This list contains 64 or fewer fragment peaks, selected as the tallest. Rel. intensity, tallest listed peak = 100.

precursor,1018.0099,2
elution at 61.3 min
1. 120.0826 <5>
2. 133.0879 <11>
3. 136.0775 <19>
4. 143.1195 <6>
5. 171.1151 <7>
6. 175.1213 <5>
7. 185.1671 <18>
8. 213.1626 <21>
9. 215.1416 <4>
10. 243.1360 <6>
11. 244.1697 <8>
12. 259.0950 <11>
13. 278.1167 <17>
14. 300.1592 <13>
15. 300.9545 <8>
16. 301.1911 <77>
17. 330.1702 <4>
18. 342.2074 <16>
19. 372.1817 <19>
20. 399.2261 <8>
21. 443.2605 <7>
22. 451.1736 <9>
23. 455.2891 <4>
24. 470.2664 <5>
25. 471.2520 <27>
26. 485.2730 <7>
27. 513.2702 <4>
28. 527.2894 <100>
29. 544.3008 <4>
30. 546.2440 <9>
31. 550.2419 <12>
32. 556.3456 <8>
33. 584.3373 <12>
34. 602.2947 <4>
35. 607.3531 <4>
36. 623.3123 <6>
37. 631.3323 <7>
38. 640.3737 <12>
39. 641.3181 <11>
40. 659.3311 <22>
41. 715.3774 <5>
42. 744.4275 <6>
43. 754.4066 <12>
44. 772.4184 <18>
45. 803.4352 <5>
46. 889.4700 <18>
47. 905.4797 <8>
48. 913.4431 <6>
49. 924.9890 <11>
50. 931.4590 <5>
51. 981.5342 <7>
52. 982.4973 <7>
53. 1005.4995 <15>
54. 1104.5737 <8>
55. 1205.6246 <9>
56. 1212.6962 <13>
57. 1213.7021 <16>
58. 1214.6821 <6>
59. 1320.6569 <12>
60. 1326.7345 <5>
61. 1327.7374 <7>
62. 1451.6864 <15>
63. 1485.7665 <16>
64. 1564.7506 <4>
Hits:
- VIEELMDTVDSYIPE[+57.0215]PK (uncertain)
- VIEELMDTVDSYIPEPK[+57.0215] (outside chance)
Measured neutral mass: 2034.005 Da
Fragment matches under the best match: 244.1697 is y2 | 527.2894 is y4 | 640.3737 is y5 | 803.4352 is y6 | 1005.4995 is y8 | 1104.5737 is y9 | 1205.6246 is y10 | 1320.6569 is y11 | 1451.6864 is y12 | 213.1626 is b2 | 342.2074 is b3 | 471.2520 is b4 | 584.3373 is b5 | 715.3774 is b6 | 931.4590 is b8 | 913.4431 is b8-H2O | 185.1671 is a2 | 556.3456 is a5 | 372.1817 is int(IEE) | 136.0775 is immonium Y

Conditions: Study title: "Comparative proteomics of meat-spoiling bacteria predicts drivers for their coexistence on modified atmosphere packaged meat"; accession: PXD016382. The sample: material: bacterial cells; medium: meat simulation medium; time: exponential growth phase. The sample was digested using trypsin. The instrument in this experiment was Q Exactive HF-X; ions were fragmented by HCD.